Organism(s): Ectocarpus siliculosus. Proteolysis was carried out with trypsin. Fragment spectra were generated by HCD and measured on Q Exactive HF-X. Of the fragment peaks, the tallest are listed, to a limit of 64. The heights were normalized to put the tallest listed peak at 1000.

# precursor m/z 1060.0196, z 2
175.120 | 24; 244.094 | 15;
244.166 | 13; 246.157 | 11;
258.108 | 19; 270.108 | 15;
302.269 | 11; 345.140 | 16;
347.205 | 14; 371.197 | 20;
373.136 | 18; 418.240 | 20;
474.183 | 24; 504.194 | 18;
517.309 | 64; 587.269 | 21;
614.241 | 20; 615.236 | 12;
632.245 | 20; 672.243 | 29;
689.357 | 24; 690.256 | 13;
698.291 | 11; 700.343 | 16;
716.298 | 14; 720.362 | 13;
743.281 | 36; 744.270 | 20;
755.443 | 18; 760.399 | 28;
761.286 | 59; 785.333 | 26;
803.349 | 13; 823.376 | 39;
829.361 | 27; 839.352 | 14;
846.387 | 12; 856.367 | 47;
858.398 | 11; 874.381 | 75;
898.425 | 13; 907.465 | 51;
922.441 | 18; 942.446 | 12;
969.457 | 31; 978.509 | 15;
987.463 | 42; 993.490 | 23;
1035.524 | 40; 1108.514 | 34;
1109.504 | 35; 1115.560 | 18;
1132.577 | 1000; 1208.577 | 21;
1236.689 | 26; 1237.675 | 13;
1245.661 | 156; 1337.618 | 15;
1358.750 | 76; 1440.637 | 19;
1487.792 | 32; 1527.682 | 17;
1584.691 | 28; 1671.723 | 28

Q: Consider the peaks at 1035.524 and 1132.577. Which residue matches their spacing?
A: The difference is 97.053, which corresponds to proline (P), residue mass 97.053.

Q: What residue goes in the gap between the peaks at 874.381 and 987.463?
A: Spacing 113.082 -> leucine or isoleucine (L/I), residue mass 113.084.

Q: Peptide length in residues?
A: Its length is 21 residues.

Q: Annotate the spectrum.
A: 175.120 [y1], 244.094 [internal-DQ], 246.157 [y2], 258.108 [internal-QE], 270.108 [b3-H2O], 345.140 [internal-TDQ], 347.205 [y3], 373.136 [internal-DQE], 418.240 [y4], 474.183 [internal-ETDQ], 504.194 [b5], 517.309 [y5], 614.241 [b6-H2O], 615.236 [b6-NH3], 632.245 [b6], 689.357 [y7], 743.281 [b7-H2O], 744.270 [b7-NH3], 760.399 [y8], 761.286 [b7], 846.387 [a8], 856.367 [b8-H2O], 874.381 [b8], 907.465 [y9], 969.457 [b9-H2O], 978.509 [y10], 987.463 [b9], 1035.524 [y11], 1115.560 [y12-NH3], 1132.577 [y12], 1245.661 [y13], 1358.750 [y14], 1487.792 [y15]

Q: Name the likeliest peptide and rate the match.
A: ASETDQELLPGAFAGDVATAR
Match confidence: 99%